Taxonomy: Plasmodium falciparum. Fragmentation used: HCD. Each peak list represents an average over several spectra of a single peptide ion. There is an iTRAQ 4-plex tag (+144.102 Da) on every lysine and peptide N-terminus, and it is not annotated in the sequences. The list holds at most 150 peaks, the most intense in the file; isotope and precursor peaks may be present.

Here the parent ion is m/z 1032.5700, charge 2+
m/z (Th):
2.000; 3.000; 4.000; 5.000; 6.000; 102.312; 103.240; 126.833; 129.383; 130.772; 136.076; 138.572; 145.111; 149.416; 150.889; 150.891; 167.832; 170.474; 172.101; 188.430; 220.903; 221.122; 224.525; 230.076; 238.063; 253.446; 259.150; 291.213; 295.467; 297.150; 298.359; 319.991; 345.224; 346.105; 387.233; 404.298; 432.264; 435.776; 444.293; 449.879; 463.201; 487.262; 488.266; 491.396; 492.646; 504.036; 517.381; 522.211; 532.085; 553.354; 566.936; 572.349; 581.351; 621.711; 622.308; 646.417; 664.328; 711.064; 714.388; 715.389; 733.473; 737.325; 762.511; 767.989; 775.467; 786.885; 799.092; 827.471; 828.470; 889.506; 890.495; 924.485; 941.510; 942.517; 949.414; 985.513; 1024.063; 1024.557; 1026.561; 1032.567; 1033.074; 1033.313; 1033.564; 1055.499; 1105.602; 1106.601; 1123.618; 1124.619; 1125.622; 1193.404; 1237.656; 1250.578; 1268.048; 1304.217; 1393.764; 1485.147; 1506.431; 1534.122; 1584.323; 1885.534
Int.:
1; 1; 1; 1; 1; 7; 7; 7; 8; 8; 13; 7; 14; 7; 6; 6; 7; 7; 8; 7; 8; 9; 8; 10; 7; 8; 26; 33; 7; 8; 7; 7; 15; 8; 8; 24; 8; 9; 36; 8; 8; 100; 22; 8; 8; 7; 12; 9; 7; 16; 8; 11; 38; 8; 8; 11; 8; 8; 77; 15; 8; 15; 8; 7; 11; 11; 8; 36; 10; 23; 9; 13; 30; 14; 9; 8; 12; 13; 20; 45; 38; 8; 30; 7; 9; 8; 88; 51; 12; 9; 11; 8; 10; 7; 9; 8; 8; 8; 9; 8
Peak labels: 291.213 y1, 404.298 y2, 517.381 y3, 646.417 y4, 775.467 y5, 889.506 y6, 1026.561 y7, 1123.618 y8, 1237.656 y9, 259.150 b1, 487.262 b3, 714.388 b5, 827.471 b6, 941.510 b7, 1105.602 y8-H2O, 924.485 b7-NH3, 1024.063 precursor-NH3++, 1032.567 precursor++, 463.201 int. NPHN, 145.111 cleaved tag, 488.266 b3 isotope, 715.389 b5 isotope, 828.470 b6 isotope, 890.495 y6 isotope, 942.517 b7 isotope, 1024.557 precursor-NH3++ isotope, 1033.074 precursor++ isotope, 1033.564 precursor++ 2nd isotope, 1106.601 y8-H2O isotope, 1124.619 y8 isotope, 1125.622 y8 2nd isotope
Top hit: NIDINLNPHNEELLK (confident, 99%)
Modifications: only the fixed ones; Chemical formula: C85[13C]6H150N24[15N]2O28; Matched intensity: 58%; Backbone bonds with an ion: 12 of 14; Residues the ladder does not order: I2-D3, I4-N5